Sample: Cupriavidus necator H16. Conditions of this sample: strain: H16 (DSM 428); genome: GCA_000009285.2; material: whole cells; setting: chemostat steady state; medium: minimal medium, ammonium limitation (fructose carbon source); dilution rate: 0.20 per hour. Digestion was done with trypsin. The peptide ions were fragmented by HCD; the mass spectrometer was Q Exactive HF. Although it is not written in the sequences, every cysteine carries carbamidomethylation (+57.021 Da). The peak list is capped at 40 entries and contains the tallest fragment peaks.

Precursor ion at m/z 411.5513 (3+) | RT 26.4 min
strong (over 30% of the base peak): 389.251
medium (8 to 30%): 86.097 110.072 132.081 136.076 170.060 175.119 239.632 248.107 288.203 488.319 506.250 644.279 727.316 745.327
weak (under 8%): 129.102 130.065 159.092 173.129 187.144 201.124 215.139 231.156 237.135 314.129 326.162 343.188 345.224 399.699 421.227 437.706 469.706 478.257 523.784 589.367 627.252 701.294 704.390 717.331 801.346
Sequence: WREGDTVTIR
P(correct): 99%
Also possible: none found
Chemical formula: C53H85N17O17; Theoretical neutral mass: 1231.6309 Da; Matched intensity: 69%; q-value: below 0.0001; Protein: Copper resistance protein A, multi-copper oxidase (copA, Q0JZ57); Position in protein: 99-108; Species: Cupriavidus necator
Peaks accounted for: 389.25 -> y3, 644.28 -> b5, 745.33 -> b6, 175.12 -> y1, 488.32 -> y4, 727.32 -> b6-H2O, 288.20 -> y2, 86.10 -> immonium L/I, 159.09 -> immonium W, 314.13 -> b5-NH3²⁺, 187.14 -> int TI-CO, 523.78 -> y9²⁺, 343.19 -> b2, 173.13 -> int TV-CO, 589.37 -> y5, 704.39 -> y6, 627.25 -> b5-NH3, 215.14 -> int TI, 201.12 -> int TV, 717.33 -> a6, 326.16 -> b2-NH3